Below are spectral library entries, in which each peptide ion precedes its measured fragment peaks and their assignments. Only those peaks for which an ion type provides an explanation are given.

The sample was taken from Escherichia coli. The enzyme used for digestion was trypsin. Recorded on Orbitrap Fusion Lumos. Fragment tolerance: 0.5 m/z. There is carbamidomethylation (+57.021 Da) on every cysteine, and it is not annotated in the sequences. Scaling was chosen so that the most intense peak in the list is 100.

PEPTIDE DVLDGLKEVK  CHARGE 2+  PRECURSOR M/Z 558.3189
(129.1,53) (y(1)-18)
(147.1,22) (y(1))
(187.1,100) (a(2))
(197.2,18) (b(2)-18)
(215.1,31) (b(2))
(228.2,7) (y(2)-18)
(246.2,15) (y(2))
(357.2,14) (y(3)-18)
(375.2,10) (y(3))
(451.2,6) (y(8)^2)
(503.3,9) (y(4))
(673.4,18) (y(6))
(788.5,19) (y(7))
(789.4,7) (y(7) iso1)
(901.5,15) (y(8))
(902.5,7) (y(8) iso1)
Estimated probability: 99%

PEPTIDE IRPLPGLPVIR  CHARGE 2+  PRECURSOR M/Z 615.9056
(157.1,4) (y(1)-18)
(158.1,6) (y(1)-17)
(175.1,40) (y(1))
(253.2,100) (b(2)-17)
(270.2,21) (b(2))
(288.2,6) (y(2))
(370.1,5) (y(3)-17)
(376.2,4) (y(7)^2)
(452.3,6) (a(4))
(463.3,3) (b(4)-17)
(467.3,14) (y(4)-17)
(468.2,3) (y(4)-17 iso1)
(484.2,13) (y(4))
(634.4,14) (b(6))
(635.4,5) (b(6) iso1)
(654.4,6) (y(6))
(719.4,15) (a(7))
(734.5,5) (y(7)-17)
(747.4,17) (b(7))
(748.6,3) (b(7) iso1)
(751.4,34) (y(7))
(752.4,11) (y(7) iso1)
(943.5,5) (b(9))
(944.5,7) (y(9)-17)
(961.6,46) (y(9))
(962.5,27) (y(9) iso1)
(1028.7,9) (a(10))
Estimated probability: 99%

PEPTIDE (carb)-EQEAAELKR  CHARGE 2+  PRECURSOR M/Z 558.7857
(173.1,46) (b(1))
(175.1,100) (y(1))
(286.2,51) (y(2)-17)
(301.1,32) (b(2))
(303.3,33) (y(2))
(416.3,46) (y(3))
(430.2,28) (b(3))
(501.2,22) (b(4))
(545.3,32) (y(4))
(616.3,58) (y(5))
(687.3,89) (y(6))
(688.4,41) (y(6) iso1)
(816.5,53) (y(7))
(817.4,35) (y(7) iso1)
(944.5,23) (y(8))
Estimated probability: 90%